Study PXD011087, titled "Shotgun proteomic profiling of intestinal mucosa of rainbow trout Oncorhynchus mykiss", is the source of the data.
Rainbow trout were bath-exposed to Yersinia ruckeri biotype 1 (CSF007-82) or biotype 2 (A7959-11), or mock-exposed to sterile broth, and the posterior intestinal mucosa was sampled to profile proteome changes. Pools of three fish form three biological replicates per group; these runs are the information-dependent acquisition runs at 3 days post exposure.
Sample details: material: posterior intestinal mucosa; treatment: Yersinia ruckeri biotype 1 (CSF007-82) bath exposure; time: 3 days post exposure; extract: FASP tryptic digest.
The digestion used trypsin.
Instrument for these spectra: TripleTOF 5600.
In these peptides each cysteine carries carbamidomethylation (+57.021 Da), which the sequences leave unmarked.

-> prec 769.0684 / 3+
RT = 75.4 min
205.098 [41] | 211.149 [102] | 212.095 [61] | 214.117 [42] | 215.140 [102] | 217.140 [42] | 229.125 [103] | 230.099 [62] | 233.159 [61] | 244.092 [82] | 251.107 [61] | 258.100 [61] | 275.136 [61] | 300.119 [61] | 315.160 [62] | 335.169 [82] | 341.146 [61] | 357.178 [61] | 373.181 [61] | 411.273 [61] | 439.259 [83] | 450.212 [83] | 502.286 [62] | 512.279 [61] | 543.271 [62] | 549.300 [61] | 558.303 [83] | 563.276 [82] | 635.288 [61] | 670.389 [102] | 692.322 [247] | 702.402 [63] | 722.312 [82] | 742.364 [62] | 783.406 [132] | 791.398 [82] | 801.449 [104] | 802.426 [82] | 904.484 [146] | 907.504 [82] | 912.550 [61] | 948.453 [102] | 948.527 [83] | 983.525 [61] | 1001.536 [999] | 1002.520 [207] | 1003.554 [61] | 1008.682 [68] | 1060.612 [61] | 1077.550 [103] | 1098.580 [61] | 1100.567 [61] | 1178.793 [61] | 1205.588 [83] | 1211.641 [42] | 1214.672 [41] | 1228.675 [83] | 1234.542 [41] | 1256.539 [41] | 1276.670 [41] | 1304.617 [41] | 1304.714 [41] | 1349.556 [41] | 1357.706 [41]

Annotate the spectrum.
244.092 [internal DGA]; 335.169 [y(3)+]; 357.178 [internal EQV]; 439.259 [internal PLVE]; 563.276 [y(5)+]; 670.389 [b(7)+]; 692.322 [y(6)+]; 783.406 [b(8)-H2O+]; 791.398 [y(7)+]; 904.484 [y(8)+]; 983.525 [y(9)-H2O+]; 1001.536 [y(9)+]; 1077.550 [b(10)+]; 1205.588 [b(11)+]; 1211.641 [y(11)-NH3+]; 1228.675 [y(11)+]; 1357.706 [y(12)+]

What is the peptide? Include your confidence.
LLSDGALMFEQVPLVEIDGMK
ID confidence: 0.99